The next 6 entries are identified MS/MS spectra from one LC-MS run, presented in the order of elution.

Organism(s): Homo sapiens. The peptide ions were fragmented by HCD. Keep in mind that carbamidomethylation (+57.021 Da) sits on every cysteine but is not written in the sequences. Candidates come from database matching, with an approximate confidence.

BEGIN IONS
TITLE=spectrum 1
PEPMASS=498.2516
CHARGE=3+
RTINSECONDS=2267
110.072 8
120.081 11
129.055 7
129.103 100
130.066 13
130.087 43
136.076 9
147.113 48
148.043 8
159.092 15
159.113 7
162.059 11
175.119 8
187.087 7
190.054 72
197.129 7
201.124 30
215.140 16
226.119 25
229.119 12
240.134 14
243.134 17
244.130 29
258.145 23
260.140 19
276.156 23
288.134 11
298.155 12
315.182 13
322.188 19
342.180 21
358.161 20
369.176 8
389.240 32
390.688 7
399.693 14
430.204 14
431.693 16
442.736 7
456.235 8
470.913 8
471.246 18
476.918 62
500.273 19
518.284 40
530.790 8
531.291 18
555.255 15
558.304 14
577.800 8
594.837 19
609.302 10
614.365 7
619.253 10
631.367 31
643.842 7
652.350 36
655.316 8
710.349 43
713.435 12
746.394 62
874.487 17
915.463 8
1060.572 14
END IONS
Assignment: (+42.01)-M(+15.99)DKWKDIELEK (99%)
Calculated monoisotopic mass: 1491.7279 Da; Bond coverage: 10 of 10; Observed mass: 1491.733 Da; Residues the ladder does not order: none
Peak annotations: 129.103 [y1-H2O] | 130.087 [y1-NH3] | 147.113 [y1] | 159.092 [imm W] | 162.059 [a1] | 190.054 [b1] | 201.124 [int DI-CO] | 215.140 [int IE-CO] | 229.119 [int DI] | 243.134 [int IE] | 244.130 [int DK] | 258.145 [y2-H2O] | 276.156 [y2] | 315.182 [int KW] | 358.161 [int DIE] | 369.176 [b3-CH4SO] | 389.240 [y3] | 431.693 [b6^2] | 471.246 [int DIEL] | 476.918 [p-CH4SO^3] | 500.273 [y4-H2O] | 518.284 [y4] | 530.790 [y8^2] | 555.255 [b4-CH4SO] | 558.304 [int DKWK] | 594.837 [y9^2] | 609.302 [b9^2] | 619.253 [b4] | 631.367 [y5] | 643.842 [y10-NH3^2] | 652.350 [y10^2] | 746.394 [y6] | 874.487 [y7] | 1060.572 [y8]

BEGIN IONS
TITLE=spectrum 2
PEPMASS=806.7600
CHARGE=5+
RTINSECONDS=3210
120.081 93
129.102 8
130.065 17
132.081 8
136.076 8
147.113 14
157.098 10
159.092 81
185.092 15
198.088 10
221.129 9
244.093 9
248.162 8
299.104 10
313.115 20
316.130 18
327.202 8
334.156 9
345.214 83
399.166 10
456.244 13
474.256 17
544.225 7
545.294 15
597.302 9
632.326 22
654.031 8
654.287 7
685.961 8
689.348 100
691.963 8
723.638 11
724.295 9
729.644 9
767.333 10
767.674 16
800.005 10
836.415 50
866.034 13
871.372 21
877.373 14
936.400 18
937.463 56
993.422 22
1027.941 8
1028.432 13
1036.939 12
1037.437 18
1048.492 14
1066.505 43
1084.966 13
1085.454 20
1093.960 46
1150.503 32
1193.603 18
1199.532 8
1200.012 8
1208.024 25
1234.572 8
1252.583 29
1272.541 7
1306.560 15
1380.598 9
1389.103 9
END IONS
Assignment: SPSEGHSYQNSGLDHFQNSNIDQSFWETFGSAEPTK at M+1 (85%); SPSEGHSYQNSGLDHFQNSNIDQ(+0.98)SFWETFGSAEPTK (5%)
Calculated monoisotopic mass: 4027.7521 Da; Bond coverage: 20 of 35; Observed mass: 4028.764 Da (M+1 peak); Residues the ladder does not order: S1-P2, S3-N10, S11-Q17, Q23-S24
Peak annotations, taking the likeliest candidate: 120.081 [imm F] | 129.102 [y1-H2O] | 136.076 [imm Y] | 147.113 [y1] | 157.098 [a2] | 159.092 [imm W] | 185.092 [b2] | 244.093 [int DQ] | 248.162 [y2] | 316.130 [int WE] | 327.202 [y3-H2O] | 334.156 [int FW] | 345.214 [y3] | 456.244 [y4-H2O] | 474.256 [y4] | 544.225 [b10^2] | 545.294 [y5] | 632.326 [y6] | 689.348 [y7] | 729.644 [b20^3] | 767.333 [b21^3] | 767.674 [b21^3 iso1] | 836.415 [y8] | 877.373 [b24^3] | 936.400 [b17^2] | 937.463 [y9] | 993.422 [b18^2] | 1027.941 [b19-H2O^2] | 1028.432 [b19-NH3^2] | 1036.939 [b19^2] | 1037.437 [b19^2 iso1] | 1048.492 [y10-H2O] | 1066.505 [y10] | 1085.454 [b20-NH3^2] | 1093.960 [b20^2] | 1150.503 [b21^2] | 1208.024 [b22^2] | 1234.572 [y11-H2O] | 1252.583 [y11] | 1306.560 [b24-H2O^2] | 1389.103 [b25^2]

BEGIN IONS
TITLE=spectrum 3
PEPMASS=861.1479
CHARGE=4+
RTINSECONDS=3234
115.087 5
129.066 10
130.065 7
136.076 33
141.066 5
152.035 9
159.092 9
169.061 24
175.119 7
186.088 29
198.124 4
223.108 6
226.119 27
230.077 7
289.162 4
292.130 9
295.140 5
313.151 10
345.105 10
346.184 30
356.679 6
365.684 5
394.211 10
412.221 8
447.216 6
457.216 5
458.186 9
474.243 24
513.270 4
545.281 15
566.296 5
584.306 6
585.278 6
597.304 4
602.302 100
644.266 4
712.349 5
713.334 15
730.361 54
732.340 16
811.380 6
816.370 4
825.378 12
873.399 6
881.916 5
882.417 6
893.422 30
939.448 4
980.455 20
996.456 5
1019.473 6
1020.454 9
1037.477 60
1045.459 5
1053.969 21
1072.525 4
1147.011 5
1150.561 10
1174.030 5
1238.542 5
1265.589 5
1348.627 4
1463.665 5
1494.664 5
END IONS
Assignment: GQPQSVTASSDKAFEDWLNDDLGSYQGAQGNR (90%)
Calculated monoisotopic mass: 3440.5505 Da; Bond coverage: 15 of 31; Observed mass: 3440.562 Da; Residues the ladder does not order: G1-Q2, P3-V6, T7-L18, N19-D20
Peak annotations: 129.066 [int GA] | 136.076 [imm Y] | 159.092 [imm W] | 169.061 [b2-NH3] | 175.119 [y1] | 186.088 [b2] | 198.124 [int QP-CO] | 226.119 [int QP] | 230.077 [int ND] | 289.162 [y2] | 292.130 [int YQ] | 295.140 [int PQS-H2O] | 313.151 [int PQS] | 345.105 [int NDD] | 346.184 [y3] | 365.684 [y7^2] | 412.221 [int PQSV] | 447.216 [y8^2] | 457.216 [y4-NH3] | 458.186 [int LNDD] | 474.243 [y4] | 513.270 [int PQSVT] | 545.281 [y5] | 584.306 [int PQSVTA] | 585.278 [y6-NH3] | 597.304 [b6] | 602.302 [y6] | 713.334 [y7-NH3] | 730.361 [y7] | 816.370 [b16-NH3^2] | 893.422 [y8] | 980.455 [y9] | 1019.473 [y10-H2O] | 1020.454 [y10-NH3] | 1037.477 [y10] | 1150.561 [y11] | 1265.589 [y12] | 1463.665 [y27-H2O^2] | 1494.664 [y14]

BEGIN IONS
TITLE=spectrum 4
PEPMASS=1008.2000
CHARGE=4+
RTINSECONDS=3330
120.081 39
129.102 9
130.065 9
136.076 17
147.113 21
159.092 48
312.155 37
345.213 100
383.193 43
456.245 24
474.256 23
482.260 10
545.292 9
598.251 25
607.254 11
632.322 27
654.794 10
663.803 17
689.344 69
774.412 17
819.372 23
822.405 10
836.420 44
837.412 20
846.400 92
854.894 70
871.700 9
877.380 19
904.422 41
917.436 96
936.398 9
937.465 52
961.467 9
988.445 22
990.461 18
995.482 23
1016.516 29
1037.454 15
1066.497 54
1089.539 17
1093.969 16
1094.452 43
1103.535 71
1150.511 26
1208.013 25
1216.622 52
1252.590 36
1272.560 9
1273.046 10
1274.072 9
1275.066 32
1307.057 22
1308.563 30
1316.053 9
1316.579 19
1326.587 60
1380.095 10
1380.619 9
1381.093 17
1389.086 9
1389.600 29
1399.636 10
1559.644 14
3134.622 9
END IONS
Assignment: SPSEGHSYQNSGLDHFQNSNIDQSFWETFGSAEPTK at M+1 (85%); something else (15%)
Calculated monoisotopic mass: 4027.7521 Da; Bond coverage: 15 of 35; Observed mass: 4028.771 Da (M+1 peak); Residues the ladder does not order: S1-Q17, N18-N20, Q23-S24, P34-T35
Peak annotations: 120.081 [imm F] | 129.102 [y1-H2O] | 136.076 [imm Y] | 147.113 [y1] | 159.092 [imm W] | 345.213 [y3] | 456.245 [y4-H2O] | 474.256 [y4] | 545.292 [y5] | 607.254 [b12-H2O^2] | 632.322 [y6] | 689.344 [y7] | 836.420 [y8] | 877.380 [b24^3] | 936.398 [b17^2] | 937.465 [y9] | 1066.497 [y10] | 1093.969 [b20^2] | 1150.511 [b21^2] | 1208.013 [b22^2] | 1252.590 [y11] | 1307.057 [b24-NH3^2] | 1326.587 [b13-H2O] | 1380.095 [b25-H2O^2] | 1389.086 [b25^2] | 1399.636 [y12]

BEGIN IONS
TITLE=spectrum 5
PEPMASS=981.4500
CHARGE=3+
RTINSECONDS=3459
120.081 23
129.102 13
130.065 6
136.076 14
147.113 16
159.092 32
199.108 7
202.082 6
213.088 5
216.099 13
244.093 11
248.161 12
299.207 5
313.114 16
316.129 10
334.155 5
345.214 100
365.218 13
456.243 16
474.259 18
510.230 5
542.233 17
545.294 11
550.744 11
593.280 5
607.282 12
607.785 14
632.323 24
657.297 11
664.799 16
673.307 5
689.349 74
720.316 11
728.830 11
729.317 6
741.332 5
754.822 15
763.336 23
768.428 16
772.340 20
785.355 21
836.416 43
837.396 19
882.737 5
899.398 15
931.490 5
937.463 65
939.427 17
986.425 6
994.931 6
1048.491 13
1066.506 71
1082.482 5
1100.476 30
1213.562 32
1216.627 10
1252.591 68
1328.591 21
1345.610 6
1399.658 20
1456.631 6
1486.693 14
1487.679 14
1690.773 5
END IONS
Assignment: SGLDHFQNSNIDQSFWETFGSAEPTK (99%)
Calculated monoisotopic mass: 2941.3155 Da; Bond coverage: 21 of 25; Observed mass: 2941.328 Da; Residues the ladder does not order: S1-H5
Peak annotations: 120.081 [imm F] | 129.102 [y1-H2O] | 147.113 [y1] | 159.092 [imm W] | 199.108 [int PT] | 202.082 [int NS] | 216.099 [int QS] | 244.093 [int DQ] | 248.161 [y2] | 316.129 [int WE] | 334.155 [int FW] | 345.214 [y3] | 456.243 [y4-H2O] | 474.259 [y4] | 510.230 [b5] | 542.233 [b10-NH3^2] | 545.294 [y5] | 550.744 [b10^2] | 607.282 [b11^2] | 607.785 [b11^2 iso1] | 632.323 [y6] | 657.297 [b6] | 664.799 [b12^2] | 689.349 [y7] | 720.316 [b13-NH3^2] | 728.830 [b13^2] | 763.336 [b14-H2O^2] | 772.340 [b14^2] | 785.355 [b7] | 836.416 [y8] | 899.398 [b8] | 937.463 [y9] | 986.425 [b9] | 994.931 [b17-NH3^2] | 1048.491 [y10-H2O] | 1066.506 [y10] | 1082.482 [b10-H2O] | 1100.476 [b10] | 1213.562 [b11] | 1252.591 [y11] | 1328.591 [b12] | 1399.658 [y12] | 1456.631 [b13] | 1486.693 [y13] | 1690.773 [b15]

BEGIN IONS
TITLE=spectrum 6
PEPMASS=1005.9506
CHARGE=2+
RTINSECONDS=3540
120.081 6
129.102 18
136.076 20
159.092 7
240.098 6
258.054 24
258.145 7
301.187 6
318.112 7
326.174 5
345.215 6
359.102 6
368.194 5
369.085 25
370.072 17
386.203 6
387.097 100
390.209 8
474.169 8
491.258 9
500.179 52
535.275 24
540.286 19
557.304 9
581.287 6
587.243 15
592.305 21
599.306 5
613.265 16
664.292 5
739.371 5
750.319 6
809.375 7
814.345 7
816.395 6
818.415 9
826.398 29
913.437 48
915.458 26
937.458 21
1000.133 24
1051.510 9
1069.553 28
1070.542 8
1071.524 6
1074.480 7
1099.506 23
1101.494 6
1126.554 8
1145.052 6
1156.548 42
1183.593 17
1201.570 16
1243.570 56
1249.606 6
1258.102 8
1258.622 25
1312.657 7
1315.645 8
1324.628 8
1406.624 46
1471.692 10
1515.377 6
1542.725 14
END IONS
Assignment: N(+0.98)AMSSLYSGWSSFTTGASR (99%)
Calculated monoisotopic mass: 2009.8789 Da; Bond coverage: 11 of 18; Observed mass: 2009.887 Da; Residues the ladder does not order: N1-M3, S4-L6, G16-R19
Peak annotations: 120.081 [imm F] | 136.076 [imm Y] | 159.092 [imm W] | 318.112 [b3] | 390.209 [y4] | 474.169 [b5-H2O] | 491.258 [y5] | 587.243 [b6-H2O] | 592.305 [y6] | 739.371 [y7] | 750.319 [b7-H2O] | 809.375 [y8-NH3] | 826.398 [y8] | 913.437 [y9] | 1099.506 [y10] | 1156.548 [y11] | 1243.570 [y12] | 1406.624 [y13]